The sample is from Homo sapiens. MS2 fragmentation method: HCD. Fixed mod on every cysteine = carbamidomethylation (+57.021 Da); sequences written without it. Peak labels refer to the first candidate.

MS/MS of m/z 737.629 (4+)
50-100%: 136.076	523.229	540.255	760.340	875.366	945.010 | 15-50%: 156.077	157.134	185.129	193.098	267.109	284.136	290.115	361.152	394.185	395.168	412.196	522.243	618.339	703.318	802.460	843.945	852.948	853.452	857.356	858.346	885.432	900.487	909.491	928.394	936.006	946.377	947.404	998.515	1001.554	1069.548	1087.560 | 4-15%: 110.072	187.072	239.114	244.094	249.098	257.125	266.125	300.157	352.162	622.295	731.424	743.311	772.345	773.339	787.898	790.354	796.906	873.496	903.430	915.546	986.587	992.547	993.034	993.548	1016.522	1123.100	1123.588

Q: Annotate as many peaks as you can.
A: y1 +H (156.077) | y2 +Q (284.136) | y3 +Q (412.196) | y4 +Q (540.255) | y5 +Y (703.318) | y5++ (352.162) | y6 +G (760.340) | y7 +D (875.366) | b2 +EG (187.072) | b3 +G (244.094) | b7 (790.354) | b8 +L (903.430) | b9 +L (1016.522) | b10 +A (1087.560) | b16++ (852.948) | b17++ +I (909.491) | b18++ +A (945.010) | b19++ +I (1001.554) | b22++ +ADG (1123.100) | y2-H2O (266.125) | y2-NH3 (267.109) | y3-H2O (394.185) | y3-NH3 (395.168) | y4-H2O (522.243) | y4-NH3 (523.229) | y6-NH3 (743.311) | y7-H2O (857.356) | y7-NH3 (858.346) | y8-H2O (928.394) | b7-H2O (772.345) | b8-H2O (885.432) | b9-H2O (998.515) | b10-H2O (1069.548) | b15-NH3++ (787.898) | b16-H2O++ (843.945) | b17-H2O++ (900.487) | b18-H2O++ (936.006) | b19-H2O++ (992.547) | b19-NH3++ (993.034) | int LA-CO (157.134) | int LA (185.129) | int QQ (257.125) | int IAD (300.157) | int PGVHNI (618.339) | imm. H (110.072) | imm. Y (136.076) | b16++ isotope (853.452)

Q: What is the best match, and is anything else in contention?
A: EGGYFHVLLAPGVHNIIAIADGYQQQH - 99%

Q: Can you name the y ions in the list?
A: y1, y2, y3, y4, y5, y6 and y7.

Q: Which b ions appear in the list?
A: b2, b3, b7, b8, b9, b10, b16, b17, b18, b19 and b22.

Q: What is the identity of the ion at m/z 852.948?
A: For m/z 852.948, the assignment is b16++: the first 16 residues (EGGYFHVLLAPGVHNI), charge 2+.

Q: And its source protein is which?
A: Carboxypeptidase D (CPD, O75976), residues 1244 to 1270.